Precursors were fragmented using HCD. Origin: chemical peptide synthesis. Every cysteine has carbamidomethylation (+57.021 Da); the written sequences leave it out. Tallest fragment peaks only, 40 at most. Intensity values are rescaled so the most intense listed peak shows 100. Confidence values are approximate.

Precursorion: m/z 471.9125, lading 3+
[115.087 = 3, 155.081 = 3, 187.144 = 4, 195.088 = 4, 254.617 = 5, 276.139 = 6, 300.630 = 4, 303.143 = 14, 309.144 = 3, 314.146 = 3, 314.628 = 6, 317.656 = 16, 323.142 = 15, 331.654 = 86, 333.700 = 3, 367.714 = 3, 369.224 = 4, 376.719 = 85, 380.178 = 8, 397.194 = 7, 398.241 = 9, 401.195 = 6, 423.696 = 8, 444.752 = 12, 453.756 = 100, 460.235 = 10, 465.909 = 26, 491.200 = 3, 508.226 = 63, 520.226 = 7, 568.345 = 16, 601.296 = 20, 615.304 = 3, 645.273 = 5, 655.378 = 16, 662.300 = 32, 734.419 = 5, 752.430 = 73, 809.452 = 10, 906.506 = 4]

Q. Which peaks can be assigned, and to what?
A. 398.241 -> y4 | 568.345 -> y6 +GL | 655.378 -> y7 +S | 752.430 -> y8 +P | 376.719 -> y8^2+ | 809.452 -> y9 +G | 906.506 -> y10 +P | 453.756 -> y10^2+ | 195.088 -> b2 +GH | 508.226 -> b5 +QGQ | 254.617 -> b5^2+ | 303.143 -> b6^2+ +P | 662.300 -> b7 +G | 331.654 -> b7^2+ | 380.178 -> b8^2+ +P | 423.696 -> b9^2+ +S | 734.419 -> y8-18 | 367.714 -> y8-18^2+ | 444.752 -> y10-18^2+ | 491.200 -> b5-17 | 645.273 -> b7-17 | 465.909 -> parent-18^3+ | 155.081 -> int(PG) | 314.146 -> int(QGQ)

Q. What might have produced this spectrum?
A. GHQGQPGPSGLPGPK (confidence 0.99)

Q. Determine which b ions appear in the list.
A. b2, b5, b6, b7, b8 and b9.